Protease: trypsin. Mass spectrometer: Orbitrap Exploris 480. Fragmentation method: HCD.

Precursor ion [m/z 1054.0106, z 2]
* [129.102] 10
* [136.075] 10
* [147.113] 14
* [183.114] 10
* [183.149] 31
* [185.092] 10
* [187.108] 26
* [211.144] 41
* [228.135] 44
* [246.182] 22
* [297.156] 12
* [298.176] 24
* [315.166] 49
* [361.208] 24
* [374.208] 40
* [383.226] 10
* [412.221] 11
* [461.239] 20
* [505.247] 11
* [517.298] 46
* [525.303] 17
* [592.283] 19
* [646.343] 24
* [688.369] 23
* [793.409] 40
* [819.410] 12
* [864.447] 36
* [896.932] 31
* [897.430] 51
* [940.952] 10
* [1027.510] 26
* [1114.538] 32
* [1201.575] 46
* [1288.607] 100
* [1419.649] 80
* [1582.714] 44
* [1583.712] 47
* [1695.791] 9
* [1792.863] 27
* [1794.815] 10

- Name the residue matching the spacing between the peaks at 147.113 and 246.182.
  Here the gap is 99.069, a match for valine (V) with its residue mass of 99.068.

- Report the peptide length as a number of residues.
  Its length is 20 residues.

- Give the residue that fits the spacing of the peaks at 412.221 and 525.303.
  The spacing comes out at 113.082. That corresponds to leucine or isoleucine (L/I), residue mass 113.084.

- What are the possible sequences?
  GAVSPLYMSSSYAFEGVDVK
Chance of being right: 99%
Alternative assignments: none found

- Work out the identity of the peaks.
  y1-H2O = 129.102; Y immonium = 136.075; y1 = 147.113; int PL-CO = 183.149; int SP = 185.092; int VS = 187.108; int PL = 211.144; b3 = 228.135; y2 = 246.182; b4-H2O = 297.156; int SPL = 298.176; b4 = 315.166; y3 = 361.208; int PLY = 374.208; b5 = 412.221; int SPLY = 461.239; int PLYM = 505.247; y5 = 517.298; b6 = 525.303; y11-H2O^2 = 592.283; y6 = 646.343; b7 = 688.369; y7 = 793.409; b8 = 819.410; y8 = 864.447; y16^2 = 896.932; y16^2 M+1 = 897.430; y9 = 1027.510; y10 = 1114.538; y11 = 1201.575; y12 = 1288.607; y13 = 1419.649; y14 = 1582.714; y14 M+1 = 1583.712; y15 = 1695.791; y16 = 1792.863

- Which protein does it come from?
  Cys/Met metabolism pyridoxal-phosphate-dependent protein (Celly_3145, F0RE07, Cellulophaga lytica), residues 25 to 44.

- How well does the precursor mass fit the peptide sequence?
  Expected m/z 1054.0063; deviation +4.1 ppm.

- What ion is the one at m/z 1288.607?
  The ion observed at m/z 1288.607 is y12. It represents the last 12 residues (SSSYAFEGVDVK), charge 1+.